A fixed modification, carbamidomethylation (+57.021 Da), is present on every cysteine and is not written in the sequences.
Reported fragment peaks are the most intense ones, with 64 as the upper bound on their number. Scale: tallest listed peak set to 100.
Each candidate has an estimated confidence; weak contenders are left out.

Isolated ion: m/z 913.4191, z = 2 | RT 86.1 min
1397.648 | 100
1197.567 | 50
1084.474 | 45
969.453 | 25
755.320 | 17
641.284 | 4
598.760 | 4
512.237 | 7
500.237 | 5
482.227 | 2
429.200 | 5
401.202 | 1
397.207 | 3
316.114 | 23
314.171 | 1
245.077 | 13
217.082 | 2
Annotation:
397.207	y3
512.237	y4
641.284	y5
755.320	y6
969.453	y8
1084.474	y9
1197.567	y10
1397.648	y12
245.077	b2
316.114	b3
429.200	b4
500.237	b5
482.227	b5-H2O
217.082	a2
401.202	a4
314.171	internal EAI
Best candidate: DEAIAELDTLNEDSYK
Chance of being right: 99%
Mods: none
Chemical formula: C77H120N18O33
Calculated monoisotopic mass: 1824.8265 Da
Mass error: -1.6 ppm
Backbone bonds with an ion: 11 of 15
Protein match: 14-3-3 protein theta (YWHAQ, P27348)
Location: 197-212
Cleavage: one end was not made by the enzyme

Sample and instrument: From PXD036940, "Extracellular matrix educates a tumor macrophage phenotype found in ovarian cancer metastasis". The origin of the sample is Homo sapiens. Recorded for this sample: clinical group: ovarian cancer metastasis; extract: ECM enrichment, urea solubilization, trypsin digest. The protease used was trypsin. The spectra were recorded on Q Exactive.